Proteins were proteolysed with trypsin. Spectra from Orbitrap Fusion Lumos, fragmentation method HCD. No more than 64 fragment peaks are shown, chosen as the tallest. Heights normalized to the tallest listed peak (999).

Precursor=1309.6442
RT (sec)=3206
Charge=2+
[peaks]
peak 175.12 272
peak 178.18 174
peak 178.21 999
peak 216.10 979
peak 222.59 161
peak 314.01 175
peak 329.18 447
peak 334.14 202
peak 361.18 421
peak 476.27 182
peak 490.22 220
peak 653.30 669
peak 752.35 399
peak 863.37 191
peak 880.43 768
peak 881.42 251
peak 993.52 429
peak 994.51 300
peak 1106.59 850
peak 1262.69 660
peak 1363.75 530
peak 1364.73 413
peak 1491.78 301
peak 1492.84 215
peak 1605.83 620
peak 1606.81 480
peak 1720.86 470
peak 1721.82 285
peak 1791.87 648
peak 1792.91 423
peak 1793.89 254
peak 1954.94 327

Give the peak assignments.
{"216.10": "b2", "1106.59": "y9", "880.43": "y7", "653.30": "y5", "1262.69": "y11", "1791.87": "y16", "1605.83": "y14", "1720.86": "y15", "329.18": "b3", "361.18": "y3", "752.35": "y6", "1954.94": "y17", "1491.78": "y13", "1721.82": "b16-NH3", "175.12": "y1", "881.42": "b8-NH3", "490.22": "y4", "863.37": "y7-NH3"}

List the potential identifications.
SQIFSTYADNQTGVLIQVYEGER 99%

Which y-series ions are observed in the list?
y1, y3, y4, y5, y6, y7, y9, y11, y13, y14, y15, y16 and y17.